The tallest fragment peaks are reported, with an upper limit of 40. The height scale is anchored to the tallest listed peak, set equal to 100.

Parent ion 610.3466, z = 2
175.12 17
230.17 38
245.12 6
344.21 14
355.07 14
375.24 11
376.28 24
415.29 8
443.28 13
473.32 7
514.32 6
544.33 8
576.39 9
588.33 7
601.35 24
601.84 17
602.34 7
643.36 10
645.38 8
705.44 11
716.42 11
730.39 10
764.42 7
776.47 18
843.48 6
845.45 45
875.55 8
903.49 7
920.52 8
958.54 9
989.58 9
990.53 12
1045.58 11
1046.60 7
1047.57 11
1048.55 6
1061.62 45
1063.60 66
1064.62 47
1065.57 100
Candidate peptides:
- [TMT6plex]-SNLTAELSR (confidence 99%)
Species: Chlamydomonas reinhardtii
Marked peaks: 175.12 y1+; 230.17 tag ion; 245.12 y2-NH3+; 375.24 y3+; 544.33 b3+; 645.38 b4+; 716.42 b5+; 845.45 b6+; 903.49 y8+; 958.54 b7+; 1045.58 b8+

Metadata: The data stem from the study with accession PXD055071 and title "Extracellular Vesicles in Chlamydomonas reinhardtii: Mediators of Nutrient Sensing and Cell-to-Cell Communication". Material from Chlamydomonas reinhardtii was analysed. Recorded for this sample: material: extracellular vesicles from culture medium. Protein digestion was performed with trypsin. Mass spectrometer Orbitrap Fusion, fragmentation HCD.